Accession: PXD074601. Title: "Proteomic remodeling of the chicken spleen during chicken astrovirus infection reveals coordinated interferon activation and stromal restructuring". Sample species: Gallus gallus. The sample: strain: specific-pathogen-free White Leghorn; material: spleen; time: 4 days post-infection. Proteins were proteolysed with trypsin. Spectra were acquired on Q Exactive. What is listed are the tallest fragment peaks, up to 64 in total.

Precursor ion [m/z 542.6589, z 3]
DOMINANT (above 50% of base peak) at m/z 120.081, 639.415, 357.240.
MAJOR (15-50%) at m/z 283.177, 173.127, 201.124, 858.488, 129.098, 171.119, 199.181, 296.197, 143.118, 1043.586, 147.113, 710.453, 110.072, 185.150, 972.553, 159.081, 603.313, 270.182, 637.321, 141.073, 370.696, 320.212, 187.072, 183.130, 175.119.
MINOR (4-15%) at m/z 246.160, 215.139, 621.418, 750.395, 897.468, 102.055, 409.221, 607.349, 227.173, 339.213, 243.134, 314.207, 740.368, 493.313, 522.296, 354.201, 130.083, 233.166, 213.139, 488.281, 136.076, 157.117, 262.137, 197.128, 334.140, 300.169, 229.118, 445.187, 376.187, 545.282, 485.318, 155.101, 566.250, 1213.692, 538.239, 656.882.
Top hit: LSIVGLADFAPGKPLK (confident)
PTMs: none
Calculated mass: 1624.9552 Da
Mass error: -0.2 ppm
Intensity explained: 44%
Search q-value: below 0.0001
Organism: Gallus gallus
Residues whose order the peaks leave open: L1-S2, G5-L6, D8-F9, P11-L15
Peak labels:
- imm. F, 120.081
- y1, 147.113
- a2, 173.127
- b2, 201.124
- int(IVG), 270.182
- int(PGK), 283.177
- b3-18, 296.197
- b3, 314.207
- y6(2+), 320.212
- int(ADF), 334.140
- int(PGKPL), 493.313
- y10(2+), 522.296
- y12(2+), 607.349
- y6, 639.415
- y13(2+), 656.882
- y7, 710.453
- y9, 972.553
- y10, 1043.586
- y12, 1213.692